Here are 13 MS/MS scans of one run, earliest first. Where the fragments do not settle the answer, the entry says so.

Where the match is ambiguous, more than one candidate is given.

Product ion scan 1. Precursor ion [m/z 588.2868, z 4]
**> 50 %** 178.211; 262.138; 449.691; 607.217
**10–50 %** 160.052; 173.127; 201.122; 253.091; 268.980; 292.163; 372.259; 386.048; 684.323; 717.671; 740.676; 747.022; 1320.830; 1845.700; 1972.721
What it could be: none found

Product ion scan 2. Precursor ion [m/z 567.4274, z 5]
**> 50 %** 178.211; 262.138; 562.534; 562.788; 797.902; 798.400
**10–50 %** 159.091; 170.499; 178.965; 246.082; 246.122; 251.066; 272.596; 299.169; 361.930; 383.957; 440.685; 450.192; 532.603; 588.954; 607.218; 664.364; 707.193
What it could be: no confident match

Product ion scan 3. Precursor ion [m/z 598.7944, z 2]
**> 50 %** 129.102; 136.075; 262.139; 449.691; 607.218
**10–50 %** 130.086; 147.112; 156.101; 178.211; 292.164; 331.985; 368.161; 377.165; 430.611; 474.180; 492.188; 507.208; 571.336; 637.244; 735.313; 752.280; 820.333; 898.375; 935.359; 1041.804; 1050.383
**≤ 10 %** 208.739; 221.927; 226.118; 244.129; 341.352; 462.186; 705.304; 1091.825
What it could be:
1. KFSDTIDGADK | 60%
Assignments: 129.102 y1-H2O, 130.086 y1-NH3, 147.112 y1, 244.129 y2-H2O, 262.139 y2

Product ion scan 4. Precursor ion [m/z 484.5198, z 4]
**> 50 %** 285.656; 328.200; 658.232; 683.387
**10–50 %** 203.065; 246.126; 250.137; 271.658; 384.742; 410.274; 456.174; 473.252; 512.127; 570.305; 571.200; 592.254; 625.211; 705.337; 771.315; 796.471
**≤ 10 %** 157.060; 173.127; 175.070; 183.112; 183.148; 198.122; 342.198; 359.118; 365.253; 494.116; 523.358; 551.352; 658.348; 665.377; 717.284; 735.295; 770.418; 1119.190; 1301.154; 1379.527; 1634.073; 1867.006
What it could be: unknown

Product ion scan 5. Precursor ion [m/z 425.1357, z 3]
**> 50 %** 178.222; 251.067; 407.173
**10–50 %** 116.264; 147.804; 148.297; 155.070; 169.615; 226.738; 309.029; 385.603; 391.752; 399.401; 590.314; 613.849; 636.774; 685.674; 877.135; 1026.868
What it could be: no peptide assigned

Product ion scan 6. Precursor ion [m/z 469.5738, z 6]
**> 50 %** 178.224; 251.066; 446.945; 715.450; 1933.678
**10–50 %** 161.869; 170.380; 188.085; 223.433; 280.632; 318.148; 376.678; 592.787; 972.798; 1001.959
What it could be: none found

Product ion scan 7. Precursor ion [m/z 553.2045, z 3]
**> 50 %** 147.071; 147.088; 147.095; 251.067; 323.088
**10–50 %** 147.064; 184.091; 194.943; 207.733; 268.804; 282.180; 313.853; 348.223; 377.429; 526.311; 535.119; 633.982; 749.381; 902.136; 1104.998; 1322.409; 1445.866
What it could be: not identified

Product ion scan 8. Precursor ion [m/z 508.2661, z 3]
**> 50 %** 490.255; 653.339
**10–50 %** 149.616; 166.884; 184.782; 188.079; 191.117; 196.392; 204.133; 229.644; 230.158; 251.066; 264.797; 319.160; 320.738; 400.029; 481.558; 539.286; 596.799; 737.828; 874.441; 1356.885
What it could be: no peptide assigned

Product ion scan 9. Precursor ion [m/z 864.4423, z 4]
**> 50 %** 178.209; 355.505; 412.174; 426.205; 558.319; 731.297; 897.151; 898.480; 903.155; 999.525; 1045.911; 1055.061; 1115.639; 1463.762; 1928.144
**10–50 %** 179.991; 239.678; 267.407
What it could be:
1. EYAGDNVPQSSVVIAEPHALFDPTELKTTAVR | 60%
Assignments: 558.319 y10(2+), 731.297 b7-H2O, 898.480 y16(2+), 1055.061 y19(2+), 1115.639 y10

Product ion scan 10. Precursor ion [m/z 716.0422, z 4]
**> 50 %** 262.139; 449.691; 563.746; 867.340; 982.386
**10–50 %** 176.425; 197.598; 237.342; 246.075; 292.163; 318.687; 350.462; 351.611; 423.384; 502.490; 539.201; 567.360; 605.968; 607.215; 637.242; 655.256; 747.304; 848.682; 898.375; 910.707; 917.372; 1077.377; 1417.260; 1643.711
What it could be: no confident match

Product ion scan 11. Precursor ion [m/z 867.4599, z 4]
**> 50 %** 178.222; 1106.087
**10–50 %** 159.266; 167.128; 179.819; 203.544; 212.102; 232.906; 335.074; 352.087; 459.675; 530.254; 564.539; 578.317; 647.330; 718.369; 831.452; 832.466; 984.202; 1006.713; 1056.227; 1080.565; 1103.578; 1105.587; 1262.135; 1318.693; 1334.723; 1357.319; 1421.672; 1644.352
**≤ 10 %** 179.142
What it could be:
1. ASAATDTEVGRVVPVSVEVRNAADGALLATLEER | 90%
Bond coverage: 9 of 33
Organism: Mycolicibacterium smegmatis
Residues the ladder does not order: A1-S2, T5-D6, T7-R11, P14-A26, T30-R34
Assignments: 212.102 b3-H2O, 530.254 b11(2+), 647.330 y5, 718.369 y6, 831.452 y7, 984.202 y28(3+), 1056.227 y30(3+), 1103.578 y32(3+), 1105.587 y21(2+), 1106.087 y21(2+)+i, 1262.135 b26(2+)

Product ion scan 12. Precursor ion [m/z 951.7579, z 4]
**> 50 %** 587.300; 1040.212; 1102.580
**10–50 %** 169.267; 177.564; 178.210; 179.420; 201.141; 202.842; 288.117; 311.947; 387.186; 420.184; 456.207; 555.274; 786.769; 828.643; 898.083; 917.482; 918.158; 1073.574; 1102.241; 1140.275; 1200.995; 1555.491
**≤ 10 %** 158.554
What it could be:
1. TGEVLSVPVGDAFLGRVVNPLGQPIDGQGDIAAETRR | 60%
Assignments: 288.117 b3, 387.186 b4, 587.300 b6, 917.482 y26(3+), 1040.212 y30(3+), 1102.241 y32(3+), 1102.580 y32(3+)+i

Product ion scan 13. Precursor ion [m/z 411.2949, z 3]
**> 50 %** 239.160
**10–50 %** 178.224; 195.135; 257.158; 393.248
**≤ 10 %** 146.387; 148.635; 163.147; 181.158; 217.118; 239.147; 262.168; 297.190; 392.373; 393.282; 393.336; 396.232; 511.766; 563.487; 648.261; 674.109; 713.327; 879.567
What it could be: unassigned

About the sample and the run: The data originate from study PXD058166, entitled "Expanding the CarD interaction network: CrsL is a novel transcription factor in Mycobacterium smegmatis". The material is from Mycolicibacterium smegmatis. The protease here was trypsin. Mass spectrometer Orbitrap Fusion Lumos, fragmentation HCD.